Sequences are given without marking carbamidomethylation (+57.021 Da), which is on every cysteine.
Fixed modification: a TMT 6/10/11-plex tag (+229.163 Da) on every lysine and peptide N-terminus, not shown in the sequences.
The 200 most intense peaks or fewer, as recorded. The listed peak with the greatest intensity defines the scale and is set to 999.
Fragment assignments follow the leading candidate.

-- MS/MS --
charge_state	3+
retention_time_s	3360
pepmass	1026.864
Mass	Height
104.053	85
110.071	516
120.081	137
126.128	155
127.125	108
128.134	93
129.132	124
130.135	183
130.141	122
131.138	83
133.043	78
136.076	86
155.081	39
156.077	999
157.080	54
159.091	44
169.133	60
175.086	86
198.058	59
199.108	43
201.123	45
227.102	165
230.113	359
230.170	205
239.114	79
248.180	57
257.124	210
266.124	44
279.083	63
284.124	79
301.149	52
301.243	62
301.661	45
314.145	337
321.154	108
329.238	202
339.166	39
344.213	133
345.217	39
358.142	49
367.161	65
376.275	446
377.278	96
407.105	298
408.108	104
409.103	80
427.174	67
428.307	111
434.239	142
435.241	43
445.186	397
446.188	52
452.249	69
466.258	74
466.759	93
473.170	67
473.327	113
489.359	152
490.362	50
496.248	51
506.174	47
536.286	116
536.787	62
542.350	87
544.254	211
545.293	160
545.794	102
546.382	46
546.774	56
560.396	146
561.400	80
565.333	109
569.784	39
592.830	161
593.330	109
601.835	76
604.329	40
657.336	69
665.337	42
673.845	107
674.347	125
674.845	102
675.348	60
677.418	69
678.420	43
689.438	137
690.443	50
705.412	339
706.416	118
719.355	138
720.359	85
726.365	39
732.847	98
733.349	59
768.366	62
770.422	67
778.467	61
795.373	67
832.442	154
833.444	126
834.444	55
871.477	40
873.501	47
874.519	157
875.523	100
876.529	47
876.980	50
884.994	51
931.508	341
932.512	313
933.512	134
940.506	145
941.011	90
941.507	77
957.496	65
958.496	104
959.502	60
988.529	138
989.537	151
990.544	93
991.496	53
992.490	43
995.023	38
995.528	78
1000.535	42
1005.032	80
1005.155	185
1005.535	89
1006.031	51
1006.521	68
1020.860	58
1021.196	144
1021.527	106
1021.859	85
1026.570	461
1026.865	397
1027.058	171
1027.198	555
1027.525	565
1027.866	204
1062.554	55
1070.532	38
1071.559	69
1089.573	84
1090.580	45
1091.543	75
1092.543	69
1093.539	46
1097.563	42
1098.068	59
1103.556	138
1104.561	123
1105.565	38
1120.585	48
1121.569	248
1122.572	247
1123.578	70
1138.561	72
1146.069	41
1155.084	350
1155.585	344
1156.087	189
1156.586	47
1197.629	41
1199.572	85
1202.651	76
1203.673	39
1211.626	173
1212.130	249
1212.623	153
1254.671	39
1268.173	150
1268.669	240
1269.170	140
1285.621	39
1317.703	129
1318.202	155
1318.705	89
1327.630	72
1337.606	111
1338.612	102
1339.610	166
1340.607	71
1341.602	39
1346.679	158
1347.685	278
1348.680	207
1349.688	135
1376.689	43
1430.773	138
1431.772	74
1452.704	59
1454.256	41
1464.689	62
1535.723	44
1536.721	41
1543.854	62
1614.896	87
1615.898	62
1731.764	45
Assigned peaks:
imm M	104.053
imm H	110.071
reporter ion	126.128
reporter ion	127.125
reporter ion	128.134
reporter ion	129.132
reporter ion	130.135
reporter ion	130.141
reporter ion	131.138
imm Y	136.076
y1	156.077
y1 M+1	157.080
intact tag	230.170
y2-18	239.114
y2	257.124
internal HQ	266.124
internal PAD	284.124
a1	301.243
y3	314.145
b1	329.238
y4-18	427.174
b2	428.307
y4	445.186
y4 M+1	446.188
b4	542.350
y5	544.254
y6	657.336
a5	677.418
a5 M+1	678.420
b5	705.412
b5 M+1	706.416
y13^2	732.847
y13^2 M+1	733.349
y14^2	768.366
y7	770.422
b7	873.501
b16-18^2	931.508
b16^2	940.506
b16^2 M+1	941.011
b16^2 M+2	941.507
b8	988.529
b8 M+1	989.537
b8 M+2	990.544
b17^2	1005.032
b17^2 M+1	1005.535
b17^2 M+2	1006.031
p-18^3	1020.860
p-17^3	1021.196
p-17^3 M+1	1021.527
p-17^3 M+2	1021.859
p^3	1026.865
p^3 M+1	1027.198
p^3 M+2	1027.525
p^3 M+3	1027.866
y10	1070.532
b9-18	1071.559
b9	1089.573
b9 M+1	1090.580
b19^2	1097.563
b19^2 M+1	1098.068
b20-18^2	1146.069
b20^2	1155.084
b20^2 M+1	1155.585
b20^2 M+2	1156.087
b20^2 M+3	1156.586
y11	1199.572
b10	1202.651
b21^2	1211.626
b21^2 M+1	1212.130
b21^2 M+2	1212.623
b22^2	1268.173
b22^2 M+1	1268.669
b22^2 M+2	1269.170
b23^2	1317.703
b23^2 M+1	1318.202
b23^2 M+2	1318.705
y12	1327.630
b12	1430.773
b12 M+1	1431.772
y13	1464.689
y14	1535.723
y14 M+1	1536.721
b13	1543.854
b14	1614.896
b14 M+1	1615.898
Leading candidate: VVGGYPADTILDIAHQENADIIVMGTH (confidence 99%)
Modifications: only the fixed ones | Elemental formula: C133[13C]4H217N34[15N]O43S | Matched intensity: 53% | Protein: Universal stress protein (DQK91_14310, A0A6P1ZG32) | Position in protein: 90-116 | Termini: one end was not made by the enzyme

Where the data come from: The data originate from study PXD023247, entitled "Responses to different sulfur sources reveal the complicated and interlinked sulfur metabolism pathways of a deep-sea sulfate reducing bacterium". The sample under study is from Oceanidesulfovibrio marinus. Experimental condition: run type: fraction series; strain: CS1; material: cells. The proteins were cleaved with trypsin. Instrument: Q Exactive Plus; fragmentation: HCD.